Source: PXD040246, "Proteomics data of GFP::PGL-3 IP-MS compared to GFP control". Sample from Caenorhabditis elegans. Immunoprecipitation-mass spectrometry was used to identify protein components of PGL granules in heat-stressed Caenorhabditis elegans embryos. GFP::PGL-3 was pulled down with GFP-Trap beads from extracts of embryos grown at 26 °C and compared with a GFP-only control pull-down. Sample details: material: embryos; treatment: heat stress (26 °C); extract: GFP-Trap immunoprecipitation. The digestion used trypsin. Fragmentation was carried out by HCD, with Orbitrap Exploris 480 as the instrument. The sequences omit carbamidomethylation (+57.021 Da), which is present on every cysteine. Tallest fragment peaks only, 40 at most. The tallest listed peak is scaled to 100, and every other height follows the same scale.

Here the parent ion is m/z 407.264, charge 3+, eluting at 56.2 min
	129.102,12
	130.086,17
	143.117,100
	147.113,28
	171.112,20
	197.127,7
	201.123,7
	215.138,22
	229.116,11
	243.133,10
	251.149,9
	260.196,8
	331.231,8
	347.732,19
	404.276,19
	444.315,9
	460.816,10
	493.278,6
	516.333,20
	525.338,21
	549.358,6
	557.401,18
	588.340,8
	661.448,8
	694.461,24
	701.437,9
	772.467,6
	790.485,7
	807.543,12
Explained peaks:
| m/z | ion |
|---|---|
| 147.11 | y1 +K |
| 260.20 | y2 +L |
| 331.23 | y3 +A |
| 444.32 | y4 +L |
| 557.40 | y5 +L |
| 694.46 | y6 +H |
| 347.73 | y6 2+ |
| 807.54 | y7 +L |
| 404.28 | y7 2+ |
| 460.82 | y8 2+ +L |
| 525.34 | y9 2+ +E |
| 171.11 | b2 +AV |
| 129.10 | y1-H2O |
| 130.09 | y1-NH3 |
| 516.33 | y9-H2O 2+ |
| 143.12 | a2 |
| 201.12 | internal VE-CO |
| 215.14 | internal EL-CO |
| 229.12 | internal VE |
| 243.13 | internal EL |
| 251.15 | internal LH |
| 493.28 | internal ELLH |
Leading candidate: AVELLHLLALK [99%]
Explained intensity: 89% | From protein: tRNA/rRNA methyltransferase SpoU type domain-containing protein (CELE_T14B4.1, Q22484) | Location: 788-798 | Organism: Caenorhabditis elegans | Observed mass: 1218.770 Da | Residues whose order the peaks leave open: A1-V2